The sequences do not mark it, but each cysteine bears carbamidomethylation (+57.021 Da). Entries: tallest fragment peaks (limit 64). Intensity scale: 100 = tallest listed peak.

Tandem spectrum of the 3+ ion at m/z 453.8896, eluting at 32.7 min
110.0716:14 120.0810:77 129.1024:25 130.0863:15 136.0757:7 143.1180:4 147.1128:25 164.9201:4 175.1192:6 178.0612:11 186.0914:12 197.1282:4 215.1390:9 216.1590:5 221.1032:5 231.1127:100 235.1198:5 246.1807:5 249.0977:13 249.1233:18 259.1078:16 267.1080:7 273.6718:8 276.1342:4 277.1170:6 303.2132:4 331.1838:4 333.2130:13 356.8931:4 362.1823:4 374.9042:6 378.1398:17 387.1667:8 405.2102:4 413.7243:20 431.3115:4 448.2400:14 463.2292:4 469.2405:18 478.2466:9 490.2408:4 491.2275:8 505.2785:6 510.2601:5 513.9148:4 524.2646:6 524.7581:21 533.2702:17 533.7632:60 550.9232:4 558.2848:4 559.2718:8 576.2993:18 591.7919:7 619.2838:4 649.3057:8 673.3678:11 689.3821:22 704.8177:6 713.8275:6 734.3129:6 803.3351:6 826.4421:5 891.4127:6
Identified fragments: y1 +K 147.1128; y2 +V 246.1807; y3 +S 333.2130; y4 +D 448.2400; y5 +Q 576.2993; y6 +L 689.3821; y7 +H 826.4421; y7^2 413.7243; y8^2 +E 478.2466; b2 +EF 277.1170; y1-H2O 129.1024; y1-NH3 130.0863; y5-H2O 558.2848; y5-NH3 559.2718; y7-NH3^2 405.2102; y8-H2O^2 469.2405; y9-H2O^2 533.2702; y9-NH3^2 533.7632; b2-H2O 259.1078; b3-H2O 387.1667; a2 249.1233; internal EH-H2O 249.0977; internal EH 267.1080; internal FQ 276.1342; imm H 110.0716; imm F 120.0810
Peptide matches:
1. EFQEHLQDSVK - 99%
Chemical formula: C59H90N16O21
Calculated monoisotopic mass: 1358.6466 Da
Precursor mass error: +0.2 ppm
Share of listed intensity explained: 56%
Bond coverage: 9 of 10
Protein match: Kinesin-like protein KIF20B (KIF20B, Q96Q89)
Location: 1203-1213
Species: Homo sapiens
Measured neutral mass: 1358.647 Da
Residues whose order the peaks leave open: E1-F2

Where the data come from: The sample was prepared from Homo sapiens. Proteolysis was carried out with trypsin. The technique used to fragment the peptides was HCD.